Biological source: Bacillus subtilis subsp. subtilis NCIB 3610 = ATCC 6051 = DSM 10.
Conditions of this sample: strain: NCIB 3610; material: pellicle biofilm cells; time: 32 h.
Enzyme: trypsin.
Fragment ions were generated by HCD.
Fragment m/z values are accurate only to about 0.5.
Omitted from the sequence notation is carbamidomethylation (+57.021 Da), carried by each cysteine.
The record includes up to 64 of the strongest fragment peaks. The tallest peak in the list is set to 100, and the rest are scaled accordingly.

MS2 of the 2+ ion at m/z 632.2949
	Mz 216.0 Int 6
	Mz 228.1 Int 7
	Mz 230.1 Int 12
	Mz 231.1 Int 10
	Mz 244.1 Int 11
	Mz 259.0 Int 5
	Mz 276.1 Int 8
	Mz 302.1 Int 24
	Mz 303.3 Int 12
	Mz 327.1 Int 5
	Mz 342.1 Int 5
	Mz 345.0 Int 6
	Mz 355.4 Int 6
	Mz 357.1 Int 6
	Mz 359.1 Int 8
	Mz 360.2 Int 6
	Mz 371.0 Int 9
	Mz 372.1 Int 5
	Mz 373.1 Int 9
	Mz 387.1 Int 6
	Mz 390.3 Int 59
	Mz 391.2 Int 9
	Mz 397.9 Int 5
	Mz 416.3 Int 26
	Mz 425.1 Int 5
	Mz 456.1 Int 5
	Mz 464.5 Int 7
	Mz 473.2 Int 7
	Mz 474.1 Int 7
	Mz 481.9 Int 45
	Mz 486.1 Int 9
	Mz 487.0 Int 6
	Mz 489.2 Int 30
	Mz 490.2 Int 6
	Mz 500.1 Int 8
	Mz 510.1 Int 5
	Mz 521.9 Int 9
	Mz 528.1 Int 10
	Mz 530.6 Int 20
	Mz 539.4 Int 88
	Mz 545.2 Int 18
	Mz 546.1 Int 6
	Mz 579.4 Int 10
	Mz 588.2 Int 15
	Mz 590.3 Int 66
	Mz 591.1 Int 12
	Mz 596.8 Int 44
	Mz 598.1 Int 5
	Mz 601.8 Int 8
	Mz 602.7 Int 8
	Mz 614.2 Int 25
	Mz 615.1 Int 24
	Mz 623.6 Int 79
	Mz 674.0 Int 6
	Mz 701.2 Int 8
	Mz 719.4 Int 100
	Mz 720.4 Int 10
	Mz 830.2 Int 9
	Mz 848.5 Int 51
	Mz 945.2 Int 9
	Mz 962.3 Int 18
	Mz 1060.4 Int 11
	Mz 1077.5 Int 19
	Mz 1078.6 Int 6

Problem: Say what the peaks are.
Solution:
- y3 +SKR, 390.3
- y4 +V, 489.2
- y5 +T, 590.3
- y6 +E, 719.4
- y7 +E, 848.5
- y8 +N, 962.3
- y8²⁺, 481.9
- y9 +D, 1077.5
- y9²⁺, 539.4
- y10²⁺ +D, 596.8
- b3 +ADD, 302.1
- b4 +N, 416.3
- b5 +E, 545.2
- y9-NH3, 1060.4
- b5-NH3, 528.1
- precursor-H2O²⁺, 623.6
- y3 13C, 391.2
- y4 13C, 490.2
- b5 13C, 546.1
- y5 13C, 591.1
- y6 13C, 720.4
- y9 13C, 1078.6

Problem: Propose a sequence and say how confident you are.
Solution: ADDNEETVSKR - 99%

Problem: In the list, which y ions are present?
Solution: y3, y4, y5, y6, y7, y8, y9 and y10.

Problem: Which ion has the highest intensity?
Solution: The m/z 719.4 peak is y6, meaning the last 6 residues (ETVSKR), charge 1+.

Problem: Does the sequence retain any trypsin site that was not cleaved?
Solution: 1, on the C-terminal side of K10.